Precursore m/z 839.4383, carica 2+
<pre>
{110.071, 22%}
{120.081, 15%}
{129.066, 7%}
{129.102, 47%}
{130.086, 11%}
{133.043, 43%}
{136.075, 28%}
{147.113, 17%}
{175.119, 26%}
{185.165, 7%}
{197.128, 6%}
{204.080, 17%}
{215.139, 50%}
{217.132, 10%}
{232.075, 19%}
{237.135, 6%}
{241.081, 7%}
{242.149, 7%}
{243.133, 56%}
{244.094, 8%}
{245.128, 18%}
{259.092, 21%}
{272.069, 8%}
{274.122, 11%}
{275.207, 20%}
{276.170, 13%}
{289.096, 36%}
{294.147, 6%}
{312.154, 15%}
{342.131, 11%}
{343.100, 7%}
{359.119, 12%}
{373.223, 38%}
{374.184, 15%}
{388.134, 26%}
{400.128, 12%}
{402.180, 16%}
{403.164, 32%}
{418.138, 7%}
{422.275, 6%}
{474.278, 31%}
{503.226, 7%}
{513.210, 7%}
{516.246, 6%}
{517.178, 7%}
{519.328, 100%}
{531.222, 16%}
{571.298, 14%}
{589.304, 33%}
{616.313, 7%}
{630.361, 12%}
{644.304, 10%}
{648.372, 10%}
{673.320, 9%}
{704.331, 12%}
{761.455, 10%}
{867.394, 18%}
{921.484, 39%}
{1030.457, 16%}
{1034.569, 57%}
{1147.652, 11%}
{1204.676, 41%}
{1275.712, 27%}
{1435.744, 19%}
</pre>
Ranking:
1. IEC[Carbamidomethyl]AGIIC[Carbamidomethyl]LEPFKK - 99%
Modified residues: carbamidomethylation on C3 and carbamidomethylation on C8 | Molecular formula: C75H124N18O21S2 | Explained intensity: 70% | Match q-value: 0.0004 | Precursor neutral mass: 1676.862 Da
What each peak is: 120.081 (F immonium), 129.066 (internal-AG), 129.102 (y1-H2O), 130.086 (y1-NH3), 133.043 (C(cam) immonium), 147.113 (y1), 204.080 (internal-C[Carbamidomethyl]A-CO), 215.139 (a2), 217.132 (internal-PF-CO), 232.075 (internal-C[Carbamidomethyl]A), 242.149 (internal-AGI), 243.133 (b2), 245.128 (internal-PF), 274.122 (internal-IC[Carbamidomethyl]), 275.207 (y2), 276.170 (internal-FK), 289.096 (internal-C[Carbamidomethyl]AG), 373.223 (internal-PFK), 402.180 (internal-C[Carbamidomethyl]AGI), 403.164 (b3), 418.138 (internal-EC[Carbamidomethyl]AG), 422.275 (y3), 503.226 (a5), 513.210 (b5-H2O), 516.246 (internal-IC[Carbamidomethyl]LE), 519.328 (y4), 531.222 (b5), 616.313 (a6), 630.361 (y5-H2O), 644.304 (b6), 648.372 (y5), 761.455 (y6), 921.484 (y7), 1034.569 (y8), 1147.652 (y9), 1204.676 (y10), 1275.712 (y11), 1435.744 (y12)

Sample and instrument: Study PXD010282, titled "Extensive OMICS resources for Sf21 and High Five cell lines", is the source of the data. Species in the dataset: Spodoptera frugiperda and Trichoplusia ni. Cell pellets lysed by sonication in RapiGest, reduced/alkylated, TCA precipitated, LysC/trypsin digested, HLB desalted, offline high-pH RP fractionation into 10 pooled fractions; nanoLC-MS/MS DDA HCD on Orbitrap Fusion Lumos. Experimental condition: strain: Sf21; material: cells; extract: tryptic peptides, high pH reversed-phase prefractionated; method: MaxQuant Andromeda peak list, HCD FTMS. Proteins were digested with trypsin. Fragment peaks have been charge-reduced to 1+ wherever their charge could be determined.